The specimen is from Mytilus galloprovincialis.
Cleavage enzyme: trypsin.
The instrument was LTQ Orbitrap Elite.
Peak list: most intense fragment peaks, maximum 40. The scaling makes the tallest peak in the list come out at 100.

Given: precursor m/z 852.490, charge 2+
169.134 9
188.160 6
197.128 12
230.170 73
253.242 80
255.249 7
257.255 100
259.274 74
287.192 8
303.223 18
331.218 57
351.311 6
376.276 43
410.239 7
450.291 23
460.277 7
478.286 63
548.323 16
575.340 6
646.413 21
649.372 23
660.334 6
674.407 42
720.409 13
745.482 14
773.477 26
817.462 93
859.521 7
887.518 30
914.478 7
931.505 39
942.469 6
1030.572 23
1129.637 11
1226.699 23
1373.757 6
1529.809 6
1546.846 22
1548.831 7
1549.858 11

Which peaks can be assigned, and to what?
169.134 -> internal PV-CO, 197.128 -> internal PV, 230.170 -> tag ion, 303.223 -> a1, 331.218 -> b1, 376.276 -> y1, 410.239 -> internal PVVN, 450.291 -> a2, 460.277 -> b2-H2O, 478.286 -> b2, 548.323 -> y3, 575.340 -> b3, 646.413 -> a4, 649.372 -> y4, 674.407 -> b4, 720.409 -> y5, 745.482 -> a5, 773.477 -> b5, 817.462 -> y6, 859.521 -> a6, 887.518 -> b6, 914.478 -> y7-NH3, 931.505 -> y7, 1030.572 -> y8, 1129.637 -> y9, 1226.699 -> y10, 1373.757 -> y11

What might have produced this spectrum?
[TMT6plex]-TFPVVNPATGDK[TMT6plex], high